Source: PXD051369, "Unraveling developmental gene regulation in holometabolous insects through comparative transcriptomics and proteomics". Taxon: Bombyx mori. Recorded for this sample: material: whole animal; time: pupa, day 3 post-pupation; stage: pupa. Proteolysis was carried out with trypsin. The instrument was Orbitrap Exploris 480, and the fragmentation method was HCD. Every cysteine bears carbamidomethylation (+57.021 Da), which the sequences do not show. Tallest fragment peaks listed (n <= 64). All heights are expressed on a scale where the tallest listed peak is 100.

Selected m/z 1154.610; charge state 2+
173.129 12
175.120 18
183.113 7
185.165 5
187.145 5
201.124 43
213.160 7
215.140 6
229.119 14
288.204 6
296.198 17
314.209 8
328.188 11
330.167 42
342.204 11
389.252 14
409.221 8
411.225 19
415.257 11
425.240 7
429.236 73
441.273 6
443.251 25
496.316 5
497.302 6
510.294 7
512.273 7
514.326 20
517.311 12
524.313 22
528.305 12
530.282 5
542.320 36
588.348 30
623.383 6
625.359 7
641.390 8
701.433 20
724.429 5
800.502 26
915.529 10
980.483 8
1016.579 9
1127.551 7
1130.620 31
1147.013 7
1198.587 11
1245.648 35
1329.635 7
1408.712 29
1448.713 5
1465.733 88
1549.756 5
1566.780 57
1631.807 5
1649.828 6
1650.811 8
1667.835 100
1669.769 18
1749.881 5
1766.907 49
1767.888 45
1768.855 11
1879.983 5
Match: VTLDIVTTGYDNTDVIAQTLR (0.99)
Modifications: none
Molecular formula: C100H166N26O36
Share of listed intensity explained: 84%
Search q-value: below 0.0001
Residues the ladder does not order: V1-T2
Ion assignments: 175.120: y1 +R | 288.204: y2 +L | 389.252: y3 +T | 517.311: y4 +Q | 588.348: y5 +A | 701.433: y6 +I | 800.502: y7 +V | 915.529: y8 +D | 1016.579: y9 +T | 1130.620: y10 +N | 1245.648: y11 +D | 1408.712: y12 +Y | 1465.733: y13 +G | 1566.780: y14 +T | 1667.835: y15 +T | 1766.907: y16 +V | 1879.983: y17 +I | 201.124: b2 +VT | 314.209: b3 +L | 429.236: b4 +D | 542.320: b5 +I | 641.390: b6 +V | 1448.713: y13-NH3 | 1549.756: y14-NH3 | 1649.828: y15-H2O | 1650.811: y15-NH3 | 1749.881: y16-NH3 | 183.113: b2-H2O | 296.198: b3-H2O | 411.225: b4-H2O | 524.313: b5-H2O | 623.383: b6-H2O | 724.429: b7-H2O | 173.129: a2 | 514.326: a5 | 185.165: int(IV-CO) | 187.145: int(TL-CO) | 213.160: int(IV) | 215.140: int(TL) | 229.119: int(LD) | 328.188: int(DIV) | 330.167: int(TLD) | 342.204: int(LDI) | 415.257: int(IVTT) | 441.273: int(LDIV) | 443.251: int(TLDI)